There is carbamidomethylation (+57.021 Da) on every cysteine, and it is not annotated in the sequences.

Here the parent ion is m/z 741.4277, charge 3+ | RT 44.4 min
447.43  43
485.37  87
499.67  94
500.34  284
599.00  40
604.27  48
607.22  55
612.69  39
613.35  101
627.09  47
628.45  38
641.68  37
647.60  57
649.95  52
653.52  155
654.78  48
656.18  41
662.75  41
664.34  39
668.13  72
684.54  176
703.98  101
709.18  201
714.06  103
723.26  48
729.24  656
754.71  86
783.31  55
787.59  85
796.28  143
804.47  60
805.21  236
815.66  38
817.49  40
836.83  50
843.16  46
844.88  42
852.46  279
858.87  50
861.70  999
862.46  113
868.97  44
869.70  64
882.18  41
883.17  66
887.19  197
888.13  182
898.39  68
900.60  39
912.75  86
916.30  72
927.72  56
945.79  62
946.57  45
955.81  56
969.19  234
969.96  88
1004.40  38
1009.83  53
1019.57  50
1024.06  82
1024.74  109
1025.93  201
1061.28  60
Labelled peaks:
y4	500.34
y5	613.35
b6	723.26
b15(2+)	754.71
b17(2+)	861.70
b20(2+)	1024.74
Top candidate: VLHYLPLGSAALATTTLPLDR
Estimated probability: 90%
Other contenders: none in contention
Modifications: none
Calculated monoisotopic mass: 2221.2471 Da
Explained intensity: 23%
Bonds covered: 5 of 20
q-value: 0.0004
Protein: Argininosuccinate lyase (argH, A0A2T5IPF2)
Species: Trichococcus patagoniensis
Precursor neutral mass: 2221.261 Da
Order not fixed by the main ion series: V1-P6, L7-T15, P18-D20

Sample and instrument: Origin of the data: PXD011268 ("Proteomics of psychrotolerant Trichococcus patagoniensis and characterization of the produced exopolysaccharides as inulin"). The biological material was derived from Trichococcus patagoniensis. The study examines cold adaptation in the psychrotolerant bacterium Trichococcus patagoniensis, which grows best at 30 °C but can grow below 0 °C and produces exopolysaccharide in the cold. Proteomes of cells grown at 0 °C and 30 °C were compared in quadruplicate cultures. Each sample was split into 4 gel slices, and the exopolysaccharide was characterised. Sample conditions: strain: DSM 18806T; material: cells; treatment: growth at 0 °C; extract: French press lysate, in-gel tryptic digest; fraction: gel slice b. Cleavage enzyme: trypsin. Instrument = LTQ Orbitrap; fragmentation = CID. The fragment scans are low resolution (about ±0.5 m/z).